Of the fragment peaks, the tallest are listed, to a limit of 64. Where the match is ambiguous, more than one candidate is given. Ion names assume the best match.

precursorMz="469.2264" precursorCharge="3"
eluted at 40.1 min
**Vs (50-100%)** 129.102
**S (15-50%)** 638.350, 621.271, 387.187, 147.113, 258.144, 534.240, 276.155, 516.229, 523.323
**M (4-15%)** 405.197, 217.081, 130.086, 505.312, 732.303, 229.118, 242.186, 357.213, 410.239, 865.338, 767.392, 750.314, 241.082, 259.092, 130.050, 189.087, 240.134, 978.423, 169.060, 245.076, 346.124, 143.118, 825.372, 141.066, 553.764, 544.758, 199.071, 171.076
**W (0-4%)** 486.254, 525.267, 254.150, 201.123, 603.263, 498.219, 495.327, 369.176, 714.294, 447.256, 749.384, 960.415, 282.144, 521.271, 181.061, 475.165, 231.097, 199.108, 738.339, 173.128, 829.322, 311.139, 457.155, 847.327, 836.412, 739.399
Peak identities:
147.113 → y1 +K
276.155 → y2 +E
405.197 → y3 +E
534.240 → y4 +E
621.271 → y5 +S
311.139 → y5^2
750.314 → y6 +E
865.338 → y7 +D
978.423 → y8 +L
553.764 → y9^2 +K
129.102 → y1-H2O
130.086 → y1-NH3
258.144 → y2-H2O
387.187 → y3-H2O
516.229 → y4-H2O
603.263 → y5-H2O
732.303 → y6-H2O
847.327 → y7-H2O
960.415 → y8-H2O
544.758 → y9-H2O^2
169.060 → b2-H2O
282.144 → b3-H2O
410.239 → b4-H2O
523.323 → b5-H2O
638.350 → b6-H2O
767.392 → b7-H2O
189.087 → internal ES-CO
199.071 → internal ES-H2O
201.123 → internal LD-CO
217.081 → internal ES
229.118 → internal LD
231.097 → internal EE-CO
241.082 → internal EE-H2O
242.186 → internal LK
245.076 → internal DE
259.092 → internal EE
346.124 → internal ESE
357.213 → internal KLD
475.165 → internal ESEE
486.254 → internal KLDE
Possible peptides:
* EGLKLDESEEEK, 0.99
Modifications: none
Molecular formula: C58H96N14O26
Precursor mass error: -3.3 ppm
Cleavages seen: 9 of 11
Neutral mass: 1404.657 Da
Residues the ladder does not order: E1-L3

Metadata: Species: Marchantia polymorpha. The digesting enzyme was trypsin. Run on Orbitrap Exploris 480, fragmented with HCD.